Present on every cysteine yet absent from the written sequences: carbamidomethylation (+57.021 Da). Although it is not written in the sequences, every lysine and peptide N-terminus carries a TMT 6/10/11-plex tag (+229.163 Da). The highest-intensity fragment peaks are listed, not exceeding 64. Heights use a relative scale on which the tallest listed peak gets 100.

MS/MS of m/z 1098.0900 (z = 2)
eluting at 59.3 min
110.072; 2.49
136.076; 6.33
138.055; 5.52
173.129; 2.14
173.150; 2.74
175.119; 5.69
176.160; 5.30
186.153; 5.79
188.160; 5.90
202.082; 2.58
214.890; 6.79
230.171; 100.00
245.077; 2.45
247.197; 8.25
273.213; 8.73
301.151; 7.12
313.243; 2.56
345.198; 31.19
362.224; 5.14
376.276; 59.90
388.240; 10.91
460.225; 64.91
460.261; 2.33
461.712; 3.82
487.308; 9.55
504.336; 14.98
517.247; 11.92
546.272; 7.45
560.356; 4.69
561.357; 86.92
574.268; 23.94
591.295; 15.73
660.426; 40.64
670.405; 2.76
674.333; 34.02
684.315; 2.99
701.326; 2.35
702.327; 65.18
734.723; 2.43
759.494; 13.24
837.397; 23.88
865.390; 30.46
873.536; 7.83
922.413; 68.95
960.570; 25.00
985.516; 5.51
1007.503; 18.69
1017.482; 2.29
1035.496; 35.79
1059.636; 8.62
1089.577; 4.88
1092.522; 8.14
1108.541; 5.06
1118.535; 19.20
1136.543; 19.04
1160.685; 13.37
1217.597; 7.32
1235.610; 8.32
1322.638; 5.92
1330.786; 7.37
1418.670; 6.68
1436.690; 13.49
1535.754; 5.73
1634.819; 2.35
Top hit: DDGGQYGITVSNVVGQK
Confidence in the match: high
Mods: only the fixed ones; Calculated monoisotopic mass: 2194.1636 Da; Explained intensity: 87%; Precursor neutral mass: 2194.165 Da; Order not fixed by the main ion series: none
Assigned peaks: 376.276 [y1], 504.336 [y2], 561.357 [y3], 660.426 [y4], 759.494 [y5], 873.536 [y6], 960.570 [y7], 1059.636 [y8], 1160.685 [y9], 1330.786 [y11], 345.198 [b1], 460.225 [b2], 517.247 [b3], 574.268 [b4], 702.327 [b5], 865.390 [b6], 922.413 [b7], 1035.496 [b8], 1136.543 [b9], 1235.610 [b10], 1322.638 [b11], 1436.690 [b12], 1535.754 [b13], 1634.819 [b14], 487.308 [y2-NH3], 684.315 [b5-H2O], 1017.482 [b8-H2O], 1118.535 [b9-H2O], 1217.597 [b10-H2O], 1418.670 [b12-H2O], 546.272 [a4], 674.333 [a5], 837.397 [a6], 1007.503 [a8], 1089.577 [parent-NH3++], 202.082 [internal SN], 301.151 [internal VSN], 136.076 [imm. Y], 230.171 [whole tag]

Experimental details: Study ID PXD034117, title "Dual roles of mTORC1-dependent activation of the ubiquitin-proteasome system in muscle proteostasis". The sample comes from Mus musculus. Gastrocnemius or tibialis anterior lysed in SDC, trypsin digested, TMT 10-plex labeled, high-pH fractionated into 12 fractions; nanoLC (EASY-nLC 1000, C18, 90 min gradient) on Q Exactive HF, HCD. The sample: material: skeletal muscle. Digestion was done with trypsin. Instrument of acquisition: Q Exactive HF.